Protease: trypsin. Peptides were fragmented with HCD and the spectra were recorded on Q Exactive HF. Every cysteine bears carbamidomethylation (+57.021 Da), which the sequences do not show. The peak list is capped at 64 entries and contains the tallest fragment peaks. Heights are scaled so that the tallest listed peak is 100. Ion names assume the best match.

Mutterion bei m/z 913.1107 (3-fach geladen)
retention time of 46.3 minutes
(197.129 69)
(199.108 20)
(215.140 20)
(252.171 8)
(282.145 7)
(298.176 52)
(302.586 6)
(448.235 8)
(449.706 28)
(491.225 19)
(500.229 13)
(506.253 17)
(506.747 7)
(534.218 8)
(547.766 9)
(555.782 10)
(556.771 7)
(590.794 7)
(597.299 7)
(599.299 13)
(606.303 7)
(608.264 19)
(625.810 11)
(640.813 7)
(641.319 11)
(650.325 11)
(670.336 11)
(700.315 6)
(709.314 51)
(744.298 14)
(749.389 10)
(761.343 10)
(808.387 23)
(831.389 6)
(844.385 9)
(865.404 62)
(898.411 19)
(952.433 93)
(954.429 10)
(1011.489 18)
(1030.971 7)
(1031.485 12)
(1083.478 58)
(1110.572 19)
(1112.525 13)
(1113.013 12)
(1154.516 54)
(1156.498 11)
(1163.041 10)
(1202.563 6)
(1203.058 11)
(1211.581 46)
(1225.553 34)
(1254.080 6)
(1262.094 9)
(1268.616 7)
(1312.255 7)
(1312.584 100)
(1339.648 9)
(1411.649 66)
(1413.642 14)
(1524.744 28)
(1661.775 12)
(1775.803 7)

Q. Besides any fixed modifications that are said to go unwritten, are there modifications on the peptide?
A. Nope.

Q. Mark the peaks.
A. 448.235 [y3] | 608.264 [y4] | 709.314 [y5] | 808.387 [y6] | 865.404 [y7] | 952.433 [y8] | 1083.478 [y9] | 1154.516 [y10] | 1225.553 [y11] | 1312.584 [y12] | 1411.649 [y13] | 1524.744 [y14] | 1661.775 [y15] | 831.389 [y15^2+] | 1030.971 [y19^2+] | 1112.525 [y20^2+] | 1163.041 [y21^2+] | 1211.581 [y22^2+] | 1262.094 [y23^2+] | 215.140 [b2] | 1202.563 [y22-H2O^2+] | 1203.058 [y22-NH3^2+] | 197.129 [b2-H2O] | 298.176 [b3-H2O] | 199.108 [internal-TP] | 534.218 [internal-PTYGD]

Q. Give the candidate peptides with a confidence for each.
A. LTTPTYGDLNHLVSAAMSGVTCCLR
Certainty: secure

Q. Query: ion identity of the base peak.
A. The peak at m/z 1312.584 comes from y12, that is, the last 12 residues (SAAMSGVTCCLR), charge 1+.